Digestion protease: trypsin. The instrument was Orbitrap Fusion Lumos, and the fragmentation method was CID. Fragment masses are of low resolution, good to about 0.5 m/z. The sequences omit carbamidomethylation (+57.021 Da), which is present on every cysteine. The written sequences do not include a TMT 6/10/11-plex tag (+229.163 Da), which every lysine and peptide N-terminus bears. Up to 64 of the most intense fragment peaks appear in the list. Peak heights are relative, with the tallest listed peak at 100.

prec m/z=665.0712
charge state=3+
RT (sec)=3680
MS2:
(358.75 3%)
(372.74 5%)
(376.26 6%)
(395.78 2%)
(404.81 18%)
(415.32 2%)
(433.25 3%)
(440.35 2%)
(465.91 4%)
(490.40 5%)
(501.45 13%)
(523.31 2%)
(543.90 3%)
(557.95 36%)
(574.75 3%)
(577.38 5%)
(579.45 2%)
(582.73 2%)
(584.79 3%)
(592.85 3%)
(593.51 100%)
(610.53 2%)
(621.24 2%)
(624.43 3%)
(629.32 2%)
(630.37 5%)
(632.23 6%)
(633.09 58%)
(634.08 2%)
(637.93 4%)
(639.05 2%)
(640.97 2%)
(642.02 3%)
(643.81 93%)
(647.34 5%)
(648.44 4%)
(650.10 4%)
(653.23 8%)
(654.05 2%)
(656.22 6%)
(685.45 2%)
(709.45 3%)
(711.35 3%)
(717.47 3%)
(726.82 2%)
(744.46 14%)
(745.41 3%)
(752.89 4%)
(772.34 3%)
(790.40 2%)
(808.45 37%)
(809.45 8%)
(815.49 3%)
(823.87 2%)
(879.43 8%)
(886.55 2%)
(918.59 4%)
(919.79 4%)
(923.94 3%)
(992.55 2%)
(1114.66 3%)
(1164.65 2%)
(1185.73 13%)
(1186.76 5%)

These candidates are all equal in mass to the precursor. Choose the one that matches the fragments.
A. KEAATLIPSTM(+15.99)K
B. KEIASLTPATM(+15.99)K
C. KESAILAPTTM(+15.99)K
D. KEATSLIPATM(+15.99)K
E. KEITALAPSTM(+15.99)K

Answer E: KEITALAPSTM(+15.99)K. Ion matches (b and y): 13 for A, 11 for B, 7 for C, 8 for D and 22 for E.

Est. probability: 0.99
Ion assignments:
y1: 376.26
y5++: 404.81
y6++: 440.35
b5++: 501.45
y2: 523.31
b6++: 557.95
b7++: 593.51
y3: 624.43
b8-H2O++: 633.09
b8++: 642.02
y4: 711.35
y5: 808.45
y6: 879.43
y7: 992.55
b6: 1114.66
y9: 1164.65
b7: 1185.73
b7 iso1: 1186.76